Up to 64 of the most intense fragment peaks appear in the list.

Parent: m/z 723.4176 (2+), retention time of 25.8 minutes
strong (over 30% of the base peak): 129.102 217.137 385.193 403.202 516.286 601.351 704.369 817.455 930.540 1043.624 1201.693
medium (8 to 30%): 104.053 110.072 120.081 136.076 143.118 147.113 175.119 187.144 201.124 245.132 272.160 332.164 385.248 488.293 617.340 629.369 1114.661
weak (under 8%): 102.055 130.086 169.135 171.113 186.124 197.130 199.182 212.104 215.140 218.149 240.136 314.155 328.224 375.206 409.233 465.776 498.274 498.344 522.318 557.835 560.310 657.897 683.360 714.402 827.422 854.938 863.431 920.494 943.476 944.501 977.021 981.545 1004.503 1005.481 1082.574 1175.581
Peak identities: 930.540 -> y9+ | 817.455 -> y8+ | 704.369 -> y7+ | 1201.693 -> y12+ | 217.137 -> a2+ | 403.202 -> b4+ | 601.351 -> y12++ | 516.286 -> b5+ | 1043.624 -> y10+ | 385.193 -> b4-H2O+ | 617.340 -> y6+ | 245.132 -> b2+ | 629.369 -> b6+ | 1114.661 -> y11+ | 332.164 -> b3+ | 104.053 -> immonium M | 272.160 -> int. ISA | 385.248 -> int. ISAI | 488.293 -> a5+ | 175.119 -> y1+ | 201.124 -> int. IS | 186.124 -> int. GK | 314.155 -> b3-H2O+ | 522.318 -> y10++ | 657.897 -> y13++ | 102.055 -> immonium E | 375.206 -> a4+ | 714.402 -> precursor-H2O++ | 560.310 -> y5+ | 557.835 -> y11++ | 465.776 -> y9++ | 498.274 -> b5-H2O+ | 409.233 -> y8++
Proposed peptides:
- MISAIILSGGKAER	99%
Modified residues: none
Precursor mass error: +9.3 ppm
Explained intensity: 77%
Cleavages seen: 10 of 13
Taxon: Methanococcus maripaludis
Observed mass: 1444.821 Da
Order taken from the database: G10-E13

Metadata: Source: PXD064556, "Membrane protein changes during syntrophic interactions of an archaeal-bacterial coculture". The study's record names Nitratidesulfovibrio vulgaris str. Hildenborough and Methanococcus maripaludis S2. Stationary-phase cells pelleted, washed, sonicated in Tris; 100 µg protein reduced, alkylated and trypsin-digested by protein aggregation capture; peptides analysed by EASY nanoLC1000 with Orbitrap Exploris 480 MS/MS, label-free. The sample: treatment: monoculture; material: whole cells; medium: CCMA medium, anaerobic, 37 °C; time: stationary phase. The digesting enzyme was trypsin. The instrument was Orbitrap Exploris 480, and the fragmentation method was HCD.